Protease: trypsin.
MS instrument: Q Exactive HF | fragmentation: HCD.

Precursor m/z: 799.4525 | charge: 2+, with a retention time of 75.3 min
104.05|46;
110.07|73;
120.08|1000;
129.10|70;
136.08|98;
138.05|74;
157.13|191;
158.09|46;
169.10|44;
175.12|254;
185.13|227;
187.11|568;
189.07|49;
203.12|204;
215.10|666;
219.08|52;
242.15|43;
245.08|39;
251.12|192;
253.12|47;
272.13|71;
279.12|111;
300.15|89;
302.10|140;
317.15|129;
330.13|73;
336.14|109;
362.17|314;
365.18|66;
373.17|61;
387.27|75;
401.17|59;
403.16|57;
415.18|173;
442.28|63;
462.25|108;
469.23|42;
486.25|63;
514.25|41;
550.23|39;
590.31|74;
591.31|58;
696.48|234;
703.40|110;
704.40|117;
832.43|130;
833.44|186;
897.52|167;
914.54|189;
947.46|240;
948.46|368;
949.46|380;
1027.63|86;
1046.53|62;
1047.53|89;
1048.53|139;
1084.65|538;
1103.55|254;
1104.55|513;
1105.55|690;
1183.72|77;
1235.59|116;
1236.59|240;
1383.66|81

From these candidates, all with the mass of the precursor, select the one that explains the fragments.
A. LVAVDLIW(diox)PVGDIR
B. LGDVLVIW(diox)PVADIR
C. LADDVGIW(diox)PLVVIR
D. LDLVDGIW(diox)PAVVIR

Chosen: C (LADDVGIW(diox)PLVVIR).

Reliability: 0.90
Peak assignments: 157.13 is a2; 158.09 is y1-NH3; 175.12 is y1; 185.13 is b2; 272.13 is internal DVG; 300.15 is b3; 302.10 is internal ADD; 330.13 is internal DDV; 387.27 is y3; 401.17 is internal ADDV; 415.18 is b4; 486.25 is a5; 514.25 is b5; 696.48 is y6; 897.52 is y7-NH3; 914.54 is y7; 1027.63 is y8; 1084.65 is y9; 1183.72 is y10